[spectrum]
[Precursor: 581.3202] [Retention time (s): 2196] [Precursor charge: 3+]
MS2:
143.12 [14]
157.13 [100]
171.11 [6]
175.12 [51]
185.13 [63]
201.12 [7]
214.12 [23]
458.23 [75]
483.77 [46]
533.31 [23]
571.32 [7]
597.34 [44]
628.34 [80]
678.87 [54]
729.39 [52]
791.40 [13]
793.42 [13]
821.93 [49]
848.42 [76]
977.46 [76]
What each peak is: 175.12 -> y(1) +R; 483.77 -> y(8)++; 533.31 -> y(9)++ +V; 597.34 -> y(10)++ +Q; 729.39 -> y(12)++ +TY; 793.42 -> y(14)++ +GA; 821.93 -> y(15)++ +G; 214.12 -> b(3) +VGG; 678.87 -> b(13)++
Proposed peptide: VGGATYQVPVEVRPNR (high, 90%)
PTMs: none
Elemental formula: C76H124N24O23
Share of listed intensity explained: 41%
Bond coverage: 9 of 15

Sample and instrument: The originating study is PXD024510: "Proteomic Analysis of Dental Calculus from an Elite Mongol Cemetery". Experimental condition: organism: Homo sapiens; material: dental calculus (archaeological); extract: SP3 protein extraction, trypsin digest. Digested with trypsin. The data come from Q Exactive.